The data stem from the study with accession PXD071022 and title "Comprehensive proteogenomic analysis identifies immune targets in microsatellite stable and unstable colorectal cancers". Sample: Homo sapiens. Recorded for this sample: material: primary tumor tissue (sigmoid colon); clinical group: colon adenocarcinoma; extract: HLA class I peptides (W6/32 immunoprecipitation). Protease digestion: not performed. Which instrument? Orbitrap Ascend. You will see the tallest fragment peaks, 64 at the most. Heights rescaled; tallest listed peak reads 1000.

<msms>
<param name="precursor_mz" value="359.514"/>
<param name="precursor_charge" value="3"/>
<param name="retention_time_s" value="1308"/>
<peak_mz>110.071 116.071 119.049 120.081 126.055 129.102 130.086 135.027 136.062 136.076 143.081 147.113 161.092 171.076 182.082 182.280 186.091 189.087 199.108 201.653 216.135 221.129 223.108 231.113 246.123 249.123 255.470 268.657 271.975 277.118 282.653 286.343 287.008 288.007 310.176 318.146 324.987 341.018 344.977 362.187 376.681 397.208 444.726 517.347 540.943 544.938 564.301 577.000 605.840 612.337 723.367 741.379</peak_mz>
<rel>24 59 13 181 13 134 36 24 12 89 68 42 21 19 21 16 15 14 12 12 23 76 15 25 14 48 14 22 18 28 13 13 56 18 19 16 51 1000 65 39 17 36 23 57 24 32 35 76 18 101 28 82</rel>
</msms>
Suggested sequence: STFESKSYK - 99%
Mods: none
Cleavages seen: 6 of 8
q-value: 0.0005
Order not fixed by the main ion series: S1-T2, S5-K6
Fragment ions: 120.081: imm(F), 129.102: y1-H2O+, 130.086: y1-NH3+, 136.076: imm(Y), 147.113: y1+, 161.092: a2+, 171.076: b2-H2O+, 189.087: b2+, 199.108: y3++, 310.176: y2+, 318.146: b3-H2O+, 362.187: y6-H2O++, 397.208: y3+, 444.726: y7++, 612.337: y5+, 723.367: y6-H2O+, 741.379: y6+